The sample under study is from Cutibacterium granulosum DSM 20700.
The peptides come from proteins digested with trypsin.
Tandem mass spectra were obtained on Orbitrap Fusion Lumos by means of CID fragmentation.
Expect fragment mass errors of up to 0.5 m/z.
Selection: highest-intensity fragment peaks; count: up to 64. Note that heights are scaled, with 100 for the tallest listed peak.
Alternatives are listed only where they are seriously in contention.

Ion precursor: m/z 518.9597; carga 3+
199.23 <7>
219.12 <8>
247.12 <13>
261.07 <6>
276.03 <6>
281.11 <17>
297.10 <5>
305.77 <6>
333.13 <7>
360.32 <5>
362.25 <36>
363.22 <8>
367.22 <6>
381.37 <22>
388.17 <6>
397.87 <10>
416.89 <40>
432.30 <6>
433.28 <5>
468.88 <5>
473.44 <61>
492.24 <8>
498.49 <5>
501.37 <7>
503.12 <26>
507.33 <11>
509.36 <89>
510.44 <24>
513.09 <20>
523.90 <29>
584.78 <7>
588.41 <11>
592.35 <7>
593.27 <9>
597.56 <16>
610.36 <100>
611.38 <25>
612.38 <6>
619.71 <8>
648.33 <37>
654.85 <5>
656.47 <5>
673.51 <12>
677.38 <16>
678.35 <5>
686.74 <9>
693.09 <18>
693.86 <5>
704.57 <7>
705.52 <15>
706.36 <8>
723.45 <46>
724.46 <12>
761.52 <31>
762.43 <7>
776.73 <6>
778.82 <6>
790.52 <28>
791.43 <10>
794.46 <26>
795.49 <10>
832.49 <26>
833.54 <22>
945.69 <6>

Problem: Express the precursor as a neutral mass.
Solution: The neutral mass is 1553.857 Da, from (m/z − 1.00728) × 3.

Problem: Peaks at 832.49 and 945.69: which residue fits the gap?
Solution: The interval measures 113.20 and matches leucine or isoleucine (L/I), residue mass 113.08.

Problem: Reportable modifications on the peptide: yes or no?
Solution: No, there is none to report.

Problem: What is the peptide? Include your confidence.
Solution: GVHPGSILAITFTNK
Chance of being right: 99%

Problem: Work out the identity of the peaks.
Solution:
261.07 → y(2)
305.77 → y(5) 2+
362.25 → y(3)
381.37 → b(8) 2+
397.87 → y(7) 2+
416.89 → b(9) 2+
473.44 → b(10) 2+
492.24 → y(4)-NH3
507.33 → a(6)
509.36 → y(4)
510.44 → y(4) 13C
513.09 → precursor-H2O 3+
523.90 → b(11) 2+
588.41 → b(12)-H2O 2+
592.35 → y(5)-H2O
597.56 → b(12) 2+
610.36 → y(5)
611.38 → y(5) 13C
648.33 → b(7) or b(13) 2+
723.45 → y(6)
724.46 → y(6) 13C
761.52 → b(8)
762.43 → b(8) 13C
794.46 → y(7)
795.49 → y(7) 13C
832.49 → b(9)
945.69 → b(10)

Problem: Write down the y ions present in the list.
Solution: y2, y3, y4, y5, y6 and y7.